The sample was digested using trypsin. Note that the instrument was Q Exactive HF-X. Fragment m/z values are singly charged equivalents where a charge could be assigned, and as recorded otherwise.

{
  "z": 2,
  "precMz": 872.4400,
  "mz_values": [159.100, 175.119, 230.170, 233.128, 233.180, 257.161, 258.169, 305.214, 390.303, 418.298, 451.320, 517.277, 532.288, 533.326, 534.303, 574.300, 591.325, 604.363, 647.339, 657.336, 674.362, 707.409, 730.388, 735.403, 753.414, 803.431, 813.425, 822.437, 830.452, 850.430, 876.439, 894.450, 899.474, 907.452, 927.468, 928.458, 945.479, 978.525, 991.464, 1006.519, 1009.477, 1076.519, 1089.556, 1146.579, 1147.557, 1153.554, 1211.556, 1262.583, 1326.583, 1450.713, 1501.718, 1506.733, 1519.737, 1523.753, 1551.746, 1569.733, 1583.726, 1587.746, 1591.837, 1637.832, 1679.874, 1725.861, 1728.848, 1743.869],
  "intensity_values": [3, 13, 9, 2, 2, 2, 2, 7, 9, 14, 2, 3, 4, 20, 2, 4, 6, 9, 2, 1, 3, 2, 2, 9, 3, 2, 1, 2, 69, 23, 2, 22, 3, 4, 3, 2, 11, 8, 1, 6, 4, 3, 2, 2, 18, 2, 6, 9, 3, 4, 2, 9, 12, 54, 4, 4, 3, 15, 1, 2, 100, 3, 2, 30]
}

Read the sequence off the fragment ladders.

Taking the precursor at m/z 872.4400 with its charge of 2+, we get a neutral mass of 1742.865 Da.

From a start of water plus a proton (19.018), the y ions read from the C-terminal end:
y1 175.119: +156.101 = R
y? 534.303: +359.184 = a stretch of undetermined residues
y? 591.325: +57.022 = G
y? 894.450: +303.125 = a gap that fits M(+15.99) + R (order open)
y? 1009.477: +115.027 = tentatively D
y? 1211.556: +202.079 = a gap that fits A + M, or T + T (order open)
y? 1326.583: +115.027 = D
From the last y ion to the intact peptide (MH+): 417.29 = L/I with the terminal +304.21

b series (read from the N-terminus; start 1.007, a proton):
b1 418.298: +417.291 = L/I with the terminal +304.21
b2 533.326: +115.028 = D
b3 604.363: +71.037 = A
b4 735.403: +131.040 = M
b5 850.430: +115.027 = tentatively D
b6 907.452: +57.022 = G
b7 1006.519: +99.067 = V
b8 1153.554: +147.035 = M(+15.99)

These singly charged ions give only part of the sequence: [TMTpro]-LDAM[115.027 Da]GVM[Oxidation]G[359.184 Da]R. L = Leu or Ile.

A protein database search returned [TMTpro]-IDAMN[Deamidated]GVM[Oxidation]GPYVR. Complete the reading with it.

The gap of 115.027 is N[Deamidated], calculated 115.027.
The gap of 359.184 is PYV, calculated 359.185.
Its calculated mass is 1742.866 Da, and the precursor gives 1742.865.

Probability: 99%
Fragment ions:
175.119	y_1
257.161	y_2-NH3
305.214	intact tag
390.303	a_1
418.298	b_1
517.277	y_4-NH3
533.326	b_2
534.303	y_4
574.300	y_5-NH3
591.325	y_5
604.363	b_3
674.362	y_6-CH4SO
707.409	a_4
735.403	b_4
822.437	a_5
830.452	y_8-CH4SO
850.430	b_5
894.450	y_8
907.452	b_6
945.479	y_9-CH4SO
978.525	a_7
1006.519	b_7
1009.477	y_9
1076.519	y_10-CH4SO
1089.556	b_8-CH4SO
1146.579	b_9-CH4SO
1147.557	y_11-CH4SO
1153.554	b_8
1211.556	y_11
1262.583	y_12-CH4SO
1326.583	y_12
1551.746	b_12-H2O
1743.869	precursor